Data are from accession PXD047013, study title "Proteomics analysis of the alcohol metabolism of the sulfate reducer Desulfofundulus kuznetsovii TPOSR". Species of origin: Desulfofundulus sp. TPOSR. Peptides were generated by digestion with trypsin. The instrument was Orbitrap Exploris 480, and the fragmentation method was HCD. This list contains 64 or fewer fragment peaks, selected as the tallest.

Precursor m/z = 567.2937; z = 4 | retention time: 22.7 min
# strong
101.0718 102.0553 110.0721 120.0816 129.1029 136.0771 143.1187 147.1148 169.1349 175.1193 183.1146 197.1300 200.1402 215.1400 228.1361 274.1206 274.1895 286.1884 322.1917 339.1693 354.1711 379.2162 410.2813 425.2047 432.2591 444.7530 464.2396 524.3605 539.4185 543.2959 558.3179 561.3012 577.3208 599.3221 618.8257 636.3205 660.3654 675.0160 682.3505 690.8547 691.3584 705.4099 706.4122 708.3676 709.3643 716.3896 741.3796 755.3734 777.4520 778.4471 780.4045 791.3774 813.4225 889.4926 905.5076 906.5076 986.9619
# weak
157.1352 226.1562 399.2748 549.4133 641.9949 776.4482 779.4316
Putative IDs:
1. AW[Oxidation]VKLNEHLESGEPVEGTVR, tentative, 40%
Matched peaks: 561.3012 y5+; 755.3734 b13++; 432.2591 y4+; 175.1193 y1+; 102.0553 Imm-E; 618.8257 b10++; 379.2162 y7++; 691.3584 b12++ isotope; 690.8547 b12++; 274.1206 b2+; 110.0721 Imm-H; 543.2959 y5-H2O+; 660.3654 y6+; 274.1895 y2+